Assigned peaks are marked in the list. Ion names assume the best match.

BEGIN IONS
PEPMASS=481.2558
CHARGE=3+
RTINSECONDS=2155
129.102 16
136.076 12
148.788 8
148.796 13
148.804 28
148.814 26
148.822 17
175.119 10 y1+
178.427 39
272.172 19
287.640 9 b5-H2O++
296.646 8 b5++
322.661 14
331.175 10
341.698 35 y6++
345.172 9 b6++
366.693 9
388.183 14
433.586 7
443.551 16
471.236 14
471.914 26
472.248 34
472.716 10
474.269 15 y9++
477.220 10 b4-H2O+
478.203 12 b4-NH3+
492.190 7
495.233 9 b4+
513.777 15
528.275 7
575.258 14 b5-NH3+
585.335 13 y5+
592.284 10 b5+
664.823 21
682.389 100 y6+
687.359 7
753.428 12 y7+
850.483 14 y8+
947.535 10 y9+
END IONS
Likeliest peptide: QTHQPPAPN(-17.03)SLIR
Match probability: 70%

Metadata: The sample was prepared from Homo sapiens. Experimental condition: material: synovial fluid, immunoprecipitated; clinical group: rheumatoid arthritis. Peptides were generated by digestion with trypsin. Mass spectrometer Orbitrap Fusion Lumos, fragmentation HCD.